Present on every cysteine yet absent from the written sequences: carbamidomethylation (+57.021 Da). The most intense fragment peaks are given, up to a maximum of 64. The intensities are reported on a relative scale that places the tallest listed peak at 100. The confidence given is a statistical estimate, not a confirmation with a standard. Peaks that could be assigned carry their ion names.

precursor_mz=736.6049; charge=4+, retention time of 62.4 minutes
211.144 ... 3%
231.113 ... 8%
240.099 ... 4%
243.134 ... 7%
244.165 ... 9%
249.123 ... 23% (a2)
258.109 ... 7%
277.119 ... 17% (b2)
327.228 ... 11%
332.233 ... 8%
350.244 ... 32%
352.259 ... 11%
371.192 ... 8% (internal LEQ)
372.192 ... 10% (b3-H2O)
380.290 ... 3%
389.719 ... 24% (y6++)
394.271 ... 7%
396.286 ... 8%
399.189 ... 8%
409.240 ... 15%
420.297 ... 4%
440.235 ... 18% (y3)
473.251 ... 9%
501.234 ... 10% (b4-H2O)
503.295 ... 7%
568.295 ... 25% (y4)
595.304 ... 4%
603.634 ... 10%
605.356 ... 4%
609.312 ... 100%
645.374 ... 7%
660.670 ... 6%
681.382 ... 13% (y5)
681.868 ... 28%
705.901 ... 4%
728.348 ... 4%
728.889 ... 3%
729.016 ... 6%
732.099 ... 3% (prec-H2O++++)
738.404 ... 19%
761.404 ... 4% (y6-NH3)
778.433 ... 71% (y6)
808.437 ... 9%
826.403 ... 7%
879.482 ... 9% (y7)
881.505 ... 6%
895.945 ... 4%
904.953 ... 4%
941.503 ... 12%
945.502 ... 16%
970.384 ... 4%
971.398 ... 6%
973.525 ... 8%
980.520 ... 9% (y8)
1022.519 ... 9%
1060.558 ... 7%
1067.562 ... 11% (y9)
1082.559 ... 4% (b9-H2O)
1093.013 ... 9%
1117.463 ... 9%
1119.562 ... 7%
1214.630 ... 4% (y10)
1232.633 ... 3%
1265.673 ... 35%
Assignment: EFLEQLPKDDHDDFFSTTPLQHQR - 90%
Molecular formula: C131H191N35O43 | Error: +2.4 ppm | From protein: Mis18-binding protein 1 (MIS18BP1, Q6P0N0) | Position in protein: 976-999 | Taxon: Homo sapiens | Precursor neutral mass: 2942.390 Da | Order not fixed by the main ion series: E1-F2, L3-F14, H22-R24

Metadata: Organism: Homo sapiens. Sample conditions: strain: U2OS; treatment: hydroxyurea; time: 24 h; extract: His10-SUMO-2 conjugate purification (denaturing). The peptides result from digestion with trypsin. Note that fragmentation was by HCD.